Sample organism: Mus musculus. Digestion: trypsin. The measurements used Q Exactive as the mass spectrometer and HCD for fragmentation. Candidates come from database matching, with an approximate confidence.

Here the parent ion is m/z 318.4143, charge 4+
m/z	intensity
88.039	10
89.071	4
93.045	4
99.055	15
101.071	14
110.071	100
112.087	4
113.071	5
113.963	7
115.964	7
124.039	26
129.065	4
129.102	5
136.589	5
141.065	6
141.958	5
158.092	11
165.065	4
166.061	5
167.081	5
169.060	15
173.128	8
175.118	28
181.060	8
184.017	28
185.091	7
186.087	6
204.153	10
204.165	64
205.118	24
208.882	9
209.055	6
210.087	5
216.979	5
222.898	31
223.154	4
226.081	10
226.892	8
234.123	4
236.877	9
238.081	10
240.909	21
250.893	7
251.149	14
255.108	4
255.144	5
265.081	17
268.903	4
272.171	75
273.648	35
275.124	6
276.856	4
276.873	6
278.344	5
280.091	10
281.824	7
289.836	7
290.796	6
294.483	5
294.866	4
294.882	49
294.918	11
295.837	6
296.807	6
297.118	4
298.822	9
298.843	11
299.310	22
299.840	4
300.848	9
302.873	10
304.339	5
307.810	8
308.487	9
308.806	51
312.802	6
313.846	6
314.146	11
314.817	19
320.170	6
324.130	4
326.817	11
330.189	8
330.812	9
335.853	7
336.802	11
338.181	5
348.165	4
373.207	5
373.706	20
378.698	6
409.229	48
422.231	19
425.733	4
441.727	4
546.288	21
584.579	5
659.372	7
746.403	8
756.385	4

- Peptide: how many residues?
  Length: 11 residues.

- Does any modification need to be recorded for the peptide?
  No reportable modification.

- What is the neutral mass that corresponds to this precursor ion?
  1269.628 Da, calculated as (m/z − 1.00728) × 4.

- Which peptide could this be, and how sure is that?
  NAQNPSLHHPR
How sure: confident, 99%

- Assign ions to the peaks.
  101.071 -> Q immonium | 110.071 -> H immonium | 112.087 -> R-NH3 immonium | 136.589 -> y2++ | 158.092 -> a2 | 169.060 -> b2-NH3 | 175.118 -> y1 | 186.087 -> b2 | 205.118 -> y3++ | 255.144 -> y2-NH3 | 272.171 -> y2 | 273.648 -> y4++ | 281.824 -> y7+++ | 297.118 -> b3-NH3 | 314.146 -> b3 | 320.170 -> int SLH-H2O | 330.189 -> y5++ | 338.181 -> int SLH | 373.706 -> y6++ | 409.229 -> y3 | 422.231 -> y7++ | 546.288 -> y4 | 659.372 -> y5 | 746.403 -> y6